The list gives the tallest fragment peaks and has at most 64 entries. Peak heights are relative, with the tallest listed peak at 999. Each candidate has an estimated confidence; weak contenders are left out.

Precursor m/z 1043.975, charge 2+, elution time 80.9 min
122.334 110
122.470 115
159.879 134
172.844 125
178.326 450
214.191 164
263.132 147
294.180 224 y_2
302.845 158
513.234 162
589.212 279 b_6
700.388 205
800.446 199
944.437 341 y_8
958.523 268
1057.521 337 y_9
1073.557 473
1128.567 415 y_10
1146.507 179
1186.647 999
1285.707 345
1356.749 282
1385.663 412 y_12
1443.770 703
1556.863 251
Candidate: ASEDADIEQALSDTM[+15.9949]TVFK
ID confidence: fairly confident, 90%
PTMs: oxidation on M15; Molecular formula: C87H139N21O36S; Monoisotopic mass: 2085.9412 Da; Matched intensity: 27%; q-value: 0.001; Order not fixed by the main ion series: A1-D6, E8-Q9, S12-V17, F18-K19

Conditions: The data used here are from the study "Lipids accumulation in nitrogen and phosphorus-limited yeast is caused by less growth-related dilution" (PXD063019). The study's record names Yarrowia lipolytica and Rhodotorula toruloides. Sample conditions: strain: IFO0880; material: cells; method: label-free data-dependent acquisition, Orbitrap Fusion Lumos. Protease for the digest: trypsin. Fragmentation type: HCD.